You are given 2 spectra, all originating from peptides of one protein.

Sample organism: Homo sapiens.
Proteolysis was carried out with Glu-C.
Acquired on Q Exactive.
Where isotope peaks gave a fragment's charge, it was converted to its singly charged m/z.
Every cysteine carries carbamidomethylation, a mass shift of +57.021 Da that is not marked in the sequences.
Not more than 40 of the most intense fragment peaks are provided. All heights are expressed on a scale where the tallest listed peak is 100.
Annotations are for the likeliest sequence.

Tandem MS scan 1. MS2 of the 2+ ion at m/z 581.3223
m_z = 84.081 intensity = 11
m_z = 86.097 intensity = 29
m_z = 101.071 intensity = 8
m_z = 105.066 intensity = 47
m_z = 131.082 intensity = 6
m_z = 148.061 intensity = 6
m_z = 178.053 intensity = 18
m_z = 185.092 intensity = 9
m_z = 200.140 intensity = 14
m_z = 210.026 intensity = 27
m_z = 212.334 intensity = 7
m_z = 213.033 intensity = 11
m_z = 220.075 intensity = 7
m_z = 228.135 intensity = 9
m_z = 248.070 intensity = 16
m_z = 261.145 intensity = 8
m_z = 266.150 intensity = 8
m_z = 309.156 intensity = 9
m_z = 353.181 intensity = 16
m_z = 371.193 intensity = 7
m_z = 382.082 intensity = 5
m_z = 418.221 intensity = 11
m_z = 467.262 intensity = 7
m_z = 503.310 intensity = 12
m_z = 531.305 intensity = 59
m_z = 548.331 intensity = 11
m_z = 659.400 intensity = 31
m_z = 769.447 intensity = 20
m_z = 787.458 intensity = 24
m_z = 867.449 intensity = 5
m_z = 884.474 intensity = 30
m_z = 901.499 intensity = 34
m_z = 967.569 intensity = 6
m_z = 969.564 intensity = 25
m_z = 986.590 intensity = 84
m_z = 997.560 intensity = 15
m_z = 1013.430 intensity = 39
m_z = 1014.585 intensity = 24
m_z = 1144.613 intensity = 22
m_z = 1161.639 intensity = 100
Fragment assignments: 148.061 (y1), 261.145 (y2), 418.221 (b3), 531.305 (b4), 659.400 (b5), 787.458 (b6), 901.499 (b7), 1014.585 (b8), 769.447 (b6-H2O), 884.474 (b7-NH3), 997.560 (b8-NH3), 503.310 (a4), 986.590 (a8), 1161.639 (p), 84.081 (imm K-NH3), 86.097 (imm L/I), 101.071 (imm Q)
ID: RNFLKQNIE, 99%

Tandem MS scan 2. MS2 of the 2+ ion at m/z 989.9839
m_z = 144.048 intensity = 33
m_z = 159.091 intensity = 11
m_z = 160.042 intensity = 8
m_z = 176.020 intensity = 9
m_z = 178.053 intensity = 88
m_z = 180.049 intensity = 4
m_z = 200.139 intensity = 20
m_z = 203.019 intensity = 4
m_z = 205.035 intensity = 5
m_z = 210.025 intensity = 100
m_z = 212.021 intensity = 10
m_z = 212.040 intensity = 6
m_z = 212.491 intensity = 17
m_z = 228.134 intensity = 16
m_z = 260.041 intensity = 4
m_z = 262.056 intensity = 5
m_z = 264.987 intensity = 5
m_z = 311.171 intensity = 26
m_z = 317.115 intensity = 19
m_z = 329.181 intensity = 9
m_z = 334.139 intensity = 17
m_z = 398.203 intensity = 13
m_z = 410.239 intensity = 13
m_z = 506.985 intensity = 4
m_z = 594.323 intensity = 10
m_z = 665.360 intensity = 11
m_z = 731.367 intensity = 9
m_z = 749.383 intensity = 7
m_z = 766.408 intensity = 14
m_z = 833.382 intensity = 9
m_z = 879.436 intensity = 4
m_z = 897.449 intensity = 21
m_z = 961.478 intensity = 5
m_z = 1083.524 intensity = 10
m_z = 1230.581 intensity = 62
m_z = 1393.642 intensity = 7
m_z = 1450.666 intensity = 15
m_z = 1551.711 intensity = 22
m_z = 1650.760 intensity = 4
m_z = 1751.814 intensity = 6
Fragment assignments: 334.139 (y2), 833.382 (y7), 961.478 (y8), 1230.581 (y11), 1393.642 (y12), 1450.666 (y13), 1551.711 (y14), 1751.814 (y16), 228.134 (b2), 329.181 (b3), 749.383 (b7), 311.171 (b3-H2O), 410.239 (b4-H2O), 731.367 (b7-H2O), 200.139 (a2), 398.203 (internal-PGDK), 594.323 (internal-PGDKPV), 159.091 (imm W)
ID: NITVTGYPGDKPVATMWE, 99%

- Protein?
  Glutamyl endopeptidase (sspA, P0C1U8, Staphylococcus aureus).

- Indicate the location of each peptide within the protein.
  NITVTGYPGDKPVATMWE (196-213), RNFLKQNIE (271-279).

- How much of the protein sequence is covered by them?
  The sequence coverage is 27 of 336 residues, equal to 8%.